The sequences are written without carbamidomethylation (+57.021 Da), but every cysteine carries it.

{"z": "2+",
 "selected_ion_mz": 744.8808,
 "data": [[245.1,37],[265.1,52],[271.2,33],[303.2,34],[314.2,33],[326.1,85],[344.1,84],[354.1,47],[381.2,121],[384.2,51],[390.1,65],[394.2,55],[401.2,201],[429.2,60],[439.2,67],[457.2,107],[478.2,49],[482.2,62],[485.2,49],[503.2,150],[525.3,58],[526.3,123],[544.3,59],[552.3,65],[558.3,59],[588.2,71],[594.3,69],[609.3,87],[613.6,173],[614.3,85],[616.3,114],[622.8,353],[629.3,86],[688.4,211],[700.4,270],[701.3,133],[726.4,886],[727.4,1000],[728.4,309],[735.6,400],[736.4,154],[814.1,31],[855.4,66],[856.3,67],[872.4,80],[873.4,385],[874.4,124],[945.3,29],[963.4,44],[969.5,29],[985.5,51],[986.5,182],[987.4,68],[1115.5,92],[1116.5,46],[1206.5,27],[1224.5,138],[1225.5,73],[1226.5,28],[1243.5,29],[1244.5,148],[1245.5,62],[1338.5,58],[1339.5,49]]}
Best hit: LMEEIMSEK(+4)ENK(+4), 99%
PTMs: a SILAC label on K9 and a SILAC label on K12 | Elemental formula: C61H97[2H]8N15O23S2 | Calculated mass: 1487.7451 Da | Precursor mass error: +1.3 ppm | Share of listed intensity explained: 41% | Backbone bonds with an ion: 9 of 11 | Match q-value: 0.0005 | Source protein: Probable ATP-dependent RNA helicase DDX5 (DDX5, P17844) | Protein positions: 332-343 | Observed mass: 1487.747 Da | Residues the ladder does not order: M6-E8
Fragment annotation:
245.1	b2
265.1	y2
394.2	y3
485.2	b4-H2O
503.2	b4
526.3	y4
558.3	y9++
588.2	a5
616.3	b5
622.8	y10++
688.4	y11++
735.6	p-H2O++
855.4	y7-H2O
856.3	y7-NH3
873.4	y7
874.4	y7 M+1
945.3	b8-H2O
963.4	b8
969.5	y8-NH3
986.5	y8
987.4	y8 M+1
1115.5	y9
1116.5	y9 M+1
1206.5	b10-H2O
1224.5	b10
1225.5	b10 M+1
1244.5	y10
1245.5	y10 M+1
1338.5	b11
1339.5	b11 M+1

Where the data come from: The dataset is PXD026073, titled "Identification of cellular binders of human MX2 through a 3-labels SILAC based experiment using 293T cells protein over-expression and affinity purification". The sample was sourced from Homo sapiens. The sample: strain: 293T; material: cell lysate; extract: streptavidin affinity purification. Digestion: trypsin. Mass spectrometer: LTQ Orbitrap Velos. Expect fragment mass errors of up to 0.5 m/z.